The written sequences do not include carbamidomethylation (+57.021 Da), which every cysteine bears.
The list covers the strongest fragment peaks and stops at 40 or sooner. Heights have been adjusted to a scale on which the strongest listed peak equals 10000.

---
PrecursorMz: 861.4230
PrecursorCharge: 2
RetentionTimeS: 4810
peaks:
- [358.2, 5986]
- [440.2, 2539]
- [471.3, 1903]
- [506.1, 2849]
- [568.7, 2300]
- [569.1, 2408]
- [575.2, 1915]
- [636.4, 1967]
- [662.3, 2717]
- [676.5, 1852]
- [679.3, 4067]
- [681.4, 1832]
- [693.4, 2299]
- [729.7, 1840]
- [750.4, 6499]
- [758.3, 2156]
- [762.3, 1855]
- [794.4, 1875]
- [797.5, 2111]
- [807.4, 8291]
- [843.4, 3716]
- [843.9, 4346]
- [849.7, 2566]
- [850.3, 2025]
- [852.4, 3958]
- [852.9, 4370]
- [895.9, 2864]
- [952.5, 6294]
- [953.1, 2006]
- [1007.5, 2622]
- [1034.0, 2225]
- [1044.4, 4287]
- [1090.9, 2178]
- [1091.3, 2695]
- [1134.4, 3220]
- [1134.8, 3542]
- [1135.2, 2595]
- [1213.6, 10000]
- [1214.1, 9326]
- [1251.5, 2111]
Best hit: (fo)-TVELDESLGGGPVQHR (confidence 85%)
Mods: formylation on the N-terminus
Backbone bonds with an ion: 9 of 15
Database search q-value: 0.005
Source protein: HP domain-containing protein (AB1Y20_017897, A0AB34JQ23)
Location: 96-111
Taxon: Prymnesium parvum
Observed mass: 1720.831 Da
Assigned peaks:
807.4  y8
750.4  y7
358.2  b3
852.4  precursor-H2O 2+
1007.5  y10
440.2  y3
568.7  y11 2+
693.4  y6
1251.5  y12
636.4  y5
471.3  b4

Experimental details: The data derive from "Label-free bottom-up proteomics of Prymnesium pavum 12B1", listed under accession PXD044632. The biological material was derived from Prymnesium parvum. Sample conditions: strain: 12B1; material: lyophilized cell pellet; extract: tryptic peptides (urea/SDS lysate). The digest was prepared with trypsin. Instrument and fragmentation method: Orbitrap Fusion, CID. Fragment tolerance: 0.5 m/z.